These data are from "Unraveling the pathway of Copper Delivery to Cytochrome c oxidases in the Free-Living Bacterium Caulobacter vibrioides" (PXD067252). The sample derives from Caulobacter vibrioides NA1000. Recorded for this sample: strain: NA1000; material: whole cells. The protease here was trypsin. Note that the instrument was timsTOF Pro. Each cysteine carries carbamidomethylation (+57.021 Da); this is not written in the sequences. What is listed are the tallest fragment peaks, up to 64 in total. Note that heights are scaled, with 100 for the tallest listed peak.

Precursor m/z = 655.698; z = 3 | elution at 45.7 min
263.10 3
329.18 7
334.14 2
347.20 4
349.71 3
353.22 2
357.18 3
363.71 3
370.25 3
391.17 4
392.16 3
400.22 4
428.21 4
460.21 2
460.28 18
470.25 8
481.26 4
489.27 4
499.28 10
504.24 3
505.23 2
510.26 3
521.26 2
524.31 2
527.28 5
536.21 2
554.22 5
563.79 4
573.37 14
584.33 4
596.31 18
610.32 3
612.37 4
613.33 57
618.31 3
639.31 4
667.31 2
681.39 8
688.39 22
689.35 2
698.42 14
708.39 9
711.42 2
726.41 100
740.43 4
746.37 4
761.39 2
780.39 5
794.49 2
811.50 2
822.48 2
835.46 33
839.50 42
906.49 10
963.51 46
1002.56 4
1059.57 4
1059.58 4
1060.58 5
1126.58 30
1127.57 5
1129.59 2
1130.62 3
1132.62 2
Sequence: KAVAENIIYGAFDILEAK
How sure: 0.99
Next best: nothing close
PTMs: none
Theoretical neutral mass: 1964.0619 Da
Explained intensity: 79%
Bonds covered: 12 of 17
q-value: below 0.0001
Source protein: Small ribosomal subunit protein uS7 (rpsG, B8H415)
Location: 36-53
Neutral mass: 1964.072 Da
Order not shown by the fragments: K1-A4, E16-K18
Ion assignments:
- y3, 347.20
- y4, 460.28
- y5, 573.37
- y6, 688.39
- y7, 835.46
- y8, 906.49
- y9, 963.51
- y10, 1126.58
- y10^2+, 563.79
- b4, 370.25
- b5, 499.28
- b6, 613.33
- b7, 726.41
- b7^2+, 363.71
- b8, 839.50
- b9, 1002.56
- b10, 1059.58
- b11, 1130.62
- y3-H2O, 329.18
- b4-NH3, 353.22
- b6-NH3, 596.31
- b8-NH3, 822.48
- a7, 698.42
- a8, 811.50
- internal FD, 263.10
- internal ENI, 357.18
- internal AENI, 428.21
- internal FDIL, 489.27
- b10 iso1, 1060.58